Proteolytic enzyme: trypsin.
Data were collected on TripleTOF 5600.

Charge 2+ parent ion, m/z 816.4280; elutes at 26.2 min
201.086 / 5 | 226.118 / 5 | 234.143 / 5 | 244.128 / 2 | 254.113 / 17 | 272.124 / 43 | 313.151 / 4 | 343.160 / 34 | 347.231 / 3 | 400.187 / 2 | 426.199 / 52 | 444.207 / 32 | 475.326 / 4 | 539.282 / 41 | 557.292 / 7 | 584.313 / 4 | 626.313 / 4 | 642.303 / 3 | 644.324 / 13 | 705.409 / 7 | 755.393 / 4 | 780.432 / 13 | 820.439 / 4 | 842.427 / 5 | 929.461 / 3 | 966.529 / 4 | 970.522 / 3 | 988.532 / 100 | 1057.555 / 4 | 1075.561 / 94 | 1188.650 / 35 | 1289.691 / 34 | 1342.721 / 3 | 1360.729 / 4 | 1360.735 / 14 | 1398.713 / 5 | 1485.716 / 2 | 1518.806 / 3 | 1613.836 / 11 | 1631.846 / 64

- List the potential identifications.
    (ac)-ASAATLSPADTEKLSK: high

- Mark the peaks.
  201.086,b2
234.143,y2
244.128,a3
254.113,b3-H2O
272.124,b3
343.160,b4
347.231,y3
426.199,b5-H2O
444.207,b5
475.326,y4
539.282,b6-H2O
557.292,b6
626.313,b7-H2O
642.303,internal PADTEK
644.324,b7
705.409,y6
820.439,y7
970.522,y9-H2O
988.532,y9
1057.555,y10-H2O
1075.561,y10
1188.650,y11
1289.691,y12
1342.721,y13-H2O
1360.729,y13
1398.713,b14
1518.806,y15
1631.846,precursor

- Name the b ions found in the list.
  b2, b3, b4, b5, b6, b7 and b14.

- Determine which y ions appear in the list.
  y2, y3, y4, y6, y7, y9, y10, y11, y12, y13 and y15.